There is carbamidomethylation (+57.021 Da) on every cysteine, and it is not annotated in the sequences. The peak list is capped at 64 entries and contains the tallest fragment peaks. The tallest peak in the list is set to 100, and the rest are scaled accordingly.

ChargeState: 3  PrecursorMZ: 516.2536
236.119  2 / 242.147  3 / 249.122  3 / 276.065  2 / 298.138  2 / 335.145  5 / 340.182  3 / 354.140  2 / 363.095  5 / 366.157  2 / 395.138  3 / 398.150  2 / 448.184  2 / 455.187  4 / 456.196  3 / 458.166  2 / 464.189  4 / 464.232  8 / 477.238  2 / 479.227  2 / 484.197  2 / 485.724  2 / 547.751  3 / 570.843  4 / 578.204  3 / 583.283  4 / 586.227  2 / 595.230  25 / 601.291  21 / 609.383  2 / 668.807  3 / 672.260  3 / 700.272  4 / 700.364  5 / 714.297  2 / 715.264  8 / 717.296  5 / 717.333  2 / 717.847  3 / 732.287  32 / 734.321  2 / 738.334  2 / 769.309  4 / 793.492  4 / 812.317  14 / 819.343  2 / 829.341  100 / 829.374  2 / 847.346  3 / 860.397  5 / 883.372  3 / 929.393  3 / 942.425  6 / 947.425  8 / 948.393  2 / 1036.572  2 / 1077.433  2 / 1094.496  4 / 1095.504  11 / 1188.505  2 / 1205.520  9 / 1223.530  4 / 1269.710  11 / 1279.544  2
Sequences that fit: {"IPLEFSCVHSETK": "99%"}
Monoisotopic mass: 1545.7497 Da
Error: -6.9 ppm
Cleavages seen: 9 of 12
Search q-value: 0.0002
Measured neutral mass: 1545.739 Da
Labelled peaks: 601.291 y_5; 1205.520 y_10-H2O; 464.232 y_4; 947.425 y_8; 860.397 y_7; 700.364 y_6; 1223.530 y_10; 583.283 y_5-H2O; 1094.496 y_9; 547.751 y_9++; 668.807 y_11++; 717.333 y_12++
Probably co-isolated: CDSLQIPHMECR [z=3] - 276.065 b_2; 363.095 b_3; 464.189 y_3; 595.230 y_4; 732.287 y_5; 829.341 y_6; 942.425 y_7

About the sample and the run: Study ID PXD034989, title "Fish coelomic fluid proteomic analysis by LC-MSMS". Protein cleavage by trypsin. Which instrument? timsTOF Pro.